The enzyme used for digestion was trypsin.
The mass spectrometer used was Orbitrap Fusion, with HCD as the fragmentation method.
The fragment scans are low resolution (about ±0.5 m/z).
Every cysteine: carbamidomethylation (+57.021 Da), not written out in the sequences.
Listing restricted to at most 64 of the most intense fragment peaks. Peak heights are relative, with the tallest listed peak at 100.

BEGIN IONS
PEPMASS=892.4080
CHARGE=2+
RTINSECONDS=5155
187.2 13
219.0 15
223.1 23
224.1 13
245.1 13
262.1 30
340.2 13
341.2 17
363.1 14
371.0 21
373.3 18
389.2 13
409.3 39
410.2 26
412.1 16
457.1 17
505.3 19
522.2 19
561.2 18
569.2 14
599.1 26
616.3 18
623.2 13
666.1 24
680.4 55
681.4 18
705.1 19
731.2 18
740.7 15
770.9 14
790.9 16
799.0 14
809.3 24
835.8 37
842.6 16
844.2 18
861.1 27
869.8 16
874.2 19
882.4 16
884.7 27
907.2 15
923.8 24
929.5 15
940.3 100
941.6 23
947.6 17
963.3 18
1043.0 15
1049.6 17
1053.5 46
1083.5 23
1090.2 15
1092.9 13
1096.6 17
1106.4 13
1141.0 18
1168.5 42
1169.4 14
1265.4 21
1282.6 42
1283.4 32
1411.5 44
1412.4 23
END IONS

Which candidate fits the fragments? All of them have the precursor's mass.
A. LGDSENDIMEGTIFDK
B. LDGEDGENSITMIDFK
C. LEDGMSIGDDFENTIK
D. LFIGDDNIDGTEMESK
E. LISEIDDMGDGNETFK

A = LGDSENDIMEGTIFDK. Matched b and y ions by option: 16 for A, 4 for B, 2 for C, 4 for D and 1 for E.

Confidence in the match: 99%
Matched peaks: 245.1 (y2-NH3); 262.1 (y2); 409.3 (y3); 505.3 (y4-NH3); 522.2 (y4); 599.1 (b6-NH3); 616.3 (b6); 623.2 (y5); 680.4 (y6); 681.4 (y6 isotope); 731.2 (b7); 809.3 (y7); 835.8 (y15^2); 844.2 (b8); 940.3 (y8); 1053.5 (y9); 1168.5 (y10); 1169.4 (y10 isotope); 1282.6 (y11); 1283.4 (y11 isotope); 1411.5 (y12); 1412.4 (y12 isotope)